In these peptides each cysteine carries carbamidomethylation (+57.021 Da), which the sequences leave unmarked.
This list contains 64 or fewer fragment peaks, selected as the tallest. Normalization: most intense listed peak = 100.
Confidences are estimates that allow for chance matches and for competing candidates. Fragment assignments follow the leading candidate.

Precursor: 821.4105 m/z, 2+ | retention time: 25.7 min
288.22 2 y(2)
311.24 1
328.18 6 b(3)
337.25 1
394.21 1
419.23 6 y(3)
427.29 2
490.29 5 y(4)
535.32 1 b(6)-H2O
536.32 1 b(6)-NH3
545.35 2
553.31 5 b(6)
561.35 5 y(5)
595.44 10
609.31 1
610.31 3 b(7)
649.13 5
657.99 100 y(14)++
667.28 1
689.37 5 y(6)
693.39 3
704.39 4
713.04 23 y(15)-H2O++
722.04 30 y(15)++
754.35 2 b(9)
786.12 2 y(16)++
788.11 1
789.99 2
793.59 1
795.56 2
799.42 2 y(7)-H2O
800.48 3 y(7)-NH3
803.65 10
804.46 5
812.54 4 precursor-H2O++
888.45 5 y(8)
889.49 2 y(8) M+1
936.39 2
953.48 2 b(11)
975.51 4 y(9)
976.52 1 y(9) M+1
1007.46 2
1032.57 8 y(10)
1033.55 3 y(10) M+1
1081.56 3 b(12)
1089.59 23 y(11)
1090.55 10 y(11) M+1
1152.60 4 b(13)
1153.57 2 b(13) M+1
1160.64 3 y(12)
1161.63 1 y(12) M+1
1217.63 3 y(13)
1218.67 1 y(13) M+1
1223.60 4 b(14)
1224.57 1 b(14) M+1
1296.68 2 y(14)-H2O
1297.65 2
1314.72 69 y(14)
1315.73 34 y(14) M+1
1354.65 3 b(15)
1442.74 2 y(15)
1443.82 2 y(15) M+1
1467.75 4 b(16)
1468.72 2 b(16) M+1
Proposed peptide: AQQPGAGGSAQQAAMLR - 0.99
Modifications: none | Calculated monoisotopic mass: 1640.8053 Da | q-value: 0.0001 | Species: Chlamydomonas reinhardtii | Order taken from the database: A10-Q11

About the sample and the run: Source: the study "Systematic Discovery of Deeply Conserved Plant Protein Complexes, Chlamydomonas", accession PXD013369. Species of origin: Chlamydomonas reinhardtii. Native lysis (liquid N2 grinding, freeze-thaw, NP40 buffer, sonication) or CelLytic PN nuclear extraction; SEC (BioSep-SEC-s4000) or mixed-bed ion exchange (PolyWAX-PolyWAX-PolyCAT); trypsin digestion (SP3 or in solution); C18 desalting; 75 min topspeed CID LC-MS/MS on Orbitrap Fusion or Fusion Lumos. Experimental condition: run type: fraction series; material: whole cells; fraction: 50. The peptides come from proteins digested with trypsin. Tandem mass spectra were obtained by CID. Fragments were measured at unit resolution, so match them within 0.5 m/z.